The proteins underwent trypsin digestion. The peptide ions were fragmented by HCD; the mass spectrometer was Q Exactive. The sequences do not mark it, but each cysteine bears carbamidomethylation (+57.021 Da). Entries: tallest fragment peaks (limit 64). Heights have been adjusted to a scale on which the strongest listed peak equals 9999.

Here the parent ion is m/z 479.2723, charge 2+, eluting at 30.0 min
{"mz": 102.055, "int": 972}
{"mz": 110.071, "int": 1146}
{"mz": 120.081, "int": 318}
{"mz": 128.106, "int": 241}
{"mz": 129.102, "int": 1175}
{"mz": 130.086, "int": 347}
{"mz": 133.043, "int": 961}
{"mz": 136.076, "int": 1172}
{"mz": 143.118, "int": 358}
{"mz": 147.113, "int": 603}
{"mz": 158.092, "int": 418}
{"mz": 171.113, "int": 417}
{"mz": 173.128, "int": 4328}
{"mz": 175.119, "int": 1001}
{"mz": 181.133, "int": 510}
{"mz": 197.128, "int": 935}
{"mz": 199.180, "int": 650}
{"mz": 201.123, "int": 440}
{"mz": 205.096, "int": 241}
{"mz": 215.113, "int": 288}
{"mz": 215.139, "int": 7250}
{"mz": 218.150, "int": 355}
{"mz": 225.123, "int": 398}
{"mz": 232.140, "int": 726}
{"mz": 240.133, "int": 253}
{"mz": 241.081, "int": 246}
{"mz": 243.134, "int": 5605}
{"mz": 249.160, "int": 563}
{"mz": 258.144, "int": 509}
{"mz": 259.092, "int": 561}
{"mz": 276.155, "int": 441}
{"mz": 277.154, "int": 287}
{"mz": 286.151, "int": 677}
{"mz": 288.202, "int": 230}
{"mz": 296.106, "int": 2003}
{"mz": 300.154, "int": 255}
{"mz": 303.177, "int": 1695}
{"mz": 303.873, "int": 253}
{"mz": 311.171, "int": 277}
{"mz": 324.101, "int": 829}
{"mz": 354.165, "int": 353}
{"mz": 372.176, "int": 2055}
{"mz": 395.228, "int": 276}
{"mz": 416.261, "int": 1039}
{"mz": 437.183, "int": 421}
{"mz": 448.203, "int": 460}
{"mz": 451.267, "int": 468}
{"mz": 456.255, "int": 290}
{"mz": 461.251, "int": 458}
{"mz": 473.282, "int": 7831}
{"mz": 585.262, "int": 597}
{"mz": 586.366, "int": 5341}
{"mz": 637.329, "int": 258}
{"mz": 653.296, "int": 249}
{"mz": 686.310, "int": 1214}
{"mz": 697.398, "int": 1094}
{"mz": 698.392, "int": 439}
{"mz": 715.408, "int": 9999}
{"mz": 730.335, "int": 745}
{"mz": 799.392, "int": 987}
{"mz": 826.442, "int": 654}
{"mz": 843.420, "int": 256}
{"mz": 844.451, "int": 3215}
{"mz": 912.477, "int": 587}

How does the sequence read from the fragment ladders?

Precursor m/z 479.2723 at 2+ works out to 956.530 Da neutral mass.

y ladder from the C-terminus, baseline water + proton = 19.018:
y1 175.119: +156.101 = R
y2 232.140: +57.021 = G
y3 303.177: +71.037 = A
y4 416.261: +113.084 = L/I
y5 473.282: +57.021 = G
y6 586.366: +113.084 = L/I
y7 715.408: +129.042 = E
y8 844.451: +129.043 = E
Last y ion to whole peptide (MH+): 113.09 = L/I

Stepping through the b ions from the N-terminus, beginning from a proton (1.007):
b2 243.134: +242.127 = a gap that may be E + L/I, or K + N (this step gives no order)
b3 372.176: +129.042 = E

This spectrum was matched to LEELGLAGR, which has a computed mass of 956.529 Da. Telling L from I takes more than these masses.

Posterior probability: 99%
Marked peaks: imm. E (102.055) | internal LG-CO (143.118) | y1-NH3+ (158.092) | internal LG (171.113) | y1+ (175.119) | y2-NH3+ (215.113) | a2+ (215.139) | b2-H2O+ (225.123) | y2+ (232.140) | internal EE-H2O (241.081) | b2+ (243.134) | internal EE (259.092) | y3-NH3+ (286.151) | internal ELG (300.154) | y3+ (303.177) | b3-H2O+ (354.165) | b3+ (372.176) | y4+ (416.261) | y5-NH3+ (456.255) | y5+ (473.282) | y6+ (586.366) | y7-H2O+ (697.398) | y7+ (715.408) | y8-H2O+ (826.442) | y8+ (844.451)